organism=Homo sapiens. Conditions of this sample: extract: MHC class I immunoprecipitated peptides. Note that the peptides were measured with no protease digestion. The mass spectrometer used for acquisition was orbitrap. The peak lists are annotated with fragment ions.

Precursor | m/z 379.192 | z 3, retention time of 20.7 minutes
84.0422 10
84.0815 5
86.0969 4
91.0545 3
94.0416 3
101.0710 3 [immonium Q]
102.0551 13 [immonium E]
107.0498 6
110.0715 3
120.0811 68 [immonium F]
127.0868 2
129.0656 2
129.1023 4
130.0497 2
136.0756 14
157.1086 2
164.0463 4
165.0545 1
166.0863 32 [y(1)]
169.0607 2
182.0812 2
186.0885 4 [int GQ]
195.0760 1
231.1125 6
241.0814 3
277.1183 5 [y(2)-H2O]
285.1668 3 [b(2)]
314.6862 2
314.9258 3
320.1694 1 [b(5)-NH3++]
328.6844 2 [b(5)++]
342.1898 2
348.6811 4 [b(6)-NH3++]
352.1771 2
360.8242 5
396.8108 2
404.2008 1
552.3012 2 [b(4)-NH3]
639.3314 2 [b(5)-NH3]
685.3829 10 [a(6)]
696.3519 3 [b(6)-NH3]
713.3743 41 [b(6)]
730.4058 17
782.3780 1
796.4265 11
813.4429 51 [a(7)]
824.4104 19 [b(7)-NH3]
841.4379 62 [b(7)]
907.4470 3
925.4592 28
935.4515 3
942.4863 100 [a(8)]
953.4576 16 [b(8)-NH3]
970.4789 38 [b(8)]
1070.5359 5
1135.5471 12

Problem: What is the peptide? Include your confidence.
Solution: RQRQSGQEF
Probability correct: 0.99

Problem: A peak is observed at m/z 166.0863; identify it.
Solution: The m/z 166.0863 peak is y(1), meaning the last residue (F), charge 1+.

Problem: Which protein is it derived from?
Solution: Ribosomal protein S6 kinase alpha-4 (RPS6KA4, O75676), residues 429 to 437.